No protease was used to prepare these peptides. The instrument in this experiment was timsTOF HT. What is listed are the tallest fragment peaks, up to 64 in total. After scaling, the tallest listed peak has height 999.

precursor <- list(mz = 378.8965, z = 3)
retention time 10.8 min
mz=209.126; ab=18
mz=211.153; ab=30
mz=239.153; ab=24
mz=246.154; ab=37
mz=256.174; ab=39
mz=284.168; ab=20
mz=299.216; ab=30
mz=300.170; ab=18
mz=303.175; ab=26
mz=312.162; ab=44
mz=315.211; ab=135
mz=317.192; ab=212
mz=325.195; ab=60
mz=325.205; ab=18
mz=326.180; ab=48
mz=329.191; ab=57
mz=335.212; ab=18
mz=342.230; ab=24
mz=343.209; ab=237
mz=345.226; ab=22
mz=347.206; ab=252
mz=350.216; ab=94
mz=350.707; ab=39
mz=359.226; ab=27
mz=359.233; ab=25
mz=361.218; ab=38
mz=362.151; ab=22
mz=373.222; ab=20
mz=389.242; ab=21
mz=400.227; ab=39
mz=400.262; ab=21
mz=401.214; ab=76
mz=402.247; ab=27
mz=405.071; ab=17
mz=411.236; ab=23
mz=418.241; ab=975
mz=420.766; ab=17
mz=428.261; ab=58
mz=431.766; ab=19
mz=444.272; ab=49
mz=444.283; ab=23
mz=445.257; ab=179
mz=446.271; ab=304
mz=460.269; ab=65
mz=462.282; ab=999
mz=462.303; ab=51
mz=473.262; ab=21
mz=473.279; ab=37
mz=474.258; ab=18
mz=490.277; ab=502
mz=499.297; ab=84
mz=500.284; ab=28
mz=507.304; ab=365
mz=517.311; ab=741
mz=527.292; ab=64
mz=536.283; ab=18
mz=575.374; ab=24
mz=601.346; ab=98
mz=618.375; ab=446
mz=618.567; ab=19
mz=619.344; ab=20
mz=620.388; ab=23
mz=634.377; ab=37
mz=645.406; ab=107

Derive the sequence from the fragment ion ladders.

A precursor at m/z 378.8965 with charge 3+ means a neutral mass of 1133.668 Da.

The y ladder begins at 19.018 (water plus a proton) and is read from the C-terminus:
y2 246.154: +227.136 = a gap (could be A + R, or L/I + N, or Q + V, in either order)
y3 317.192: +71.038 = A
y4 418.241: +101.049 = T
y5 517.311: +99.070 = V
y6 645.406: +128.095 = K
MH+ minus the last y ion: 489.27 = a gap, left open

From a start of one proton (1.007), the b ions read from the N-terminal end:
b2 256.174: +255.167 = a gap (could be R + V, in either order)
b3 343.209: +87.035 = S
b4 490.277: +147.068 = F
b5 618.375: +128.098 = K

So far the sequence reads <255.167>SFKVTA<227.136>, with masses in place of the unread parts.

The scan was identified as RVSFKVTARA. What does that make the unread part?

- RV: calculated 255.170, observed 255.167
- RA: calculated 227.138, observed 227.136
Its calculated mass is 1133.667 Da, and the precursor gives 1133.668.

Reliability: 99%
Peak labels:
* 462.282 = a4
* 418.241 = y4
* 517.311 = y5
* 490.277 = b4
* 618.375 = b5
* 343.209 = b3
* 317.192 = y3
* 315.211 = a3
* 645.406 = y6
* 601.346 = b5-NH3
* 350.216 = b6-H2O^2+
* 499.297 = y5-H2O
* 401.214 = y4-NH3
* 325.195 = b3-H2O
* 428.261 = internal-VTAR
* 329.191 = internal-TAR
* 326.180 = b3-NH3
* 350.707 = b6-NH3^2+
* 256.174 = b2
* 400.227 = y4-H2O
* 246.154 = y2
* 500.284 = y5-NH3
* 359.226 = b6^2+
* 239.153 = b2-NH3
* 373.222 = parent-NH3^3+
* 300.170 = y3-NH3